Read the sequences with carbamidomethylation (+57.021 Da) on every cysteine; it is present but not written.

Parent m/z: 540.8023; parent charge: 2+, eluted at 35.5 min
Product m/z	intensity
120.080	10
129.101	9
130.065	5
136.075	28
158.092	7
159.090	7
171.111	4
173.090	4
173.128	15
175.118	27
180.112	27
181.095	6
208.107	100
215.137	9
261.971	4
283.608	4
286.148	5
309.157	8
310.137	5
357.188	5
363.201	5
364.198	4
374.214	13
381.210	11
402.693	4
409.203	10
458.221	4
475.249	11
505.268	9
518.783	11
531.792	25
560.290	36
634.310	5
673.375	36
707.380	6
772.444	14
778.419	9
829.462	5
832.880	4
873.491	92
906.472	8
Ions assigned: none
Top candidate: no confident match
Neutral mass: 1079.590 Da

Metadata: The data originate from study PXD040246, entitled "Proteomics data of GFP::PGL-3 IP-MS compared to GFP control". The sample was obtained from Caenorhabditis elegans. Conditions of this sample: material: embryos; treatment: heat stress (26 °C); extract: GFP-Trap immunoprecipitation. Peptides were generated by digestion with trypsin. These are HCD spectra acquired on Orbitrap Exploris 480.